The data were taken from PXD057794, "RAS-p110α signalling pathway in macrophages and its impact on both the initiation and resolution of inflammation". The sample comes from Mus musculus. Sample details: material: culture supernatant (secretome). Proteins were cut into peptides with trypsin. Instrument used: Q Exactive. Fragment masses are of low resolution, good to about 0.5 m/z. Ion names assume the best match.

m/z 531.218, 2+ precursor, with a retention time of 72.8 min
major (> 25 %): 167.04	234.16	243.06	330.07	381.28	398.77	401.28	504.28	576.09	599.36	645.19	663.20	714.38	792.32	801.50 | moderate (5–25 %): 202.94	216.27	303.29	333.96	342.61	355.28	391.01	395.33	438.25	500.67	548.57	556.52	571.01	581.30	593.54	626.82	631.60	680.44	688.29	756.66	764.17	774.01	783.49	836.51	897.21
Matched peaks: 599.36 [y5], 801.50 [y7], 381.28 [y3], 234.16 [y2], 401.28 [y7(2+)], 243.06 [b2-H2O], 663.20 [b6-H2O], 714.38 [y6], 330.07 [b3-H2O], 581.30 [y5-H2O], 216.27 [y2-H2O]
Proposed peptides: {"EMSDMSFSK": "99%"}
PTMs: none
Formula: C43H68N10O17S2
Theoretical neutral mass: 1060.4205 Da
Explained intensity: 52%
Bond coverage: 5 of 8
Source protein: Beta-2-microglobulin (B2m, P01887)
Location: 70-78
Order not fixed by the main ion series: E1-M2, M5-S6, S8-K9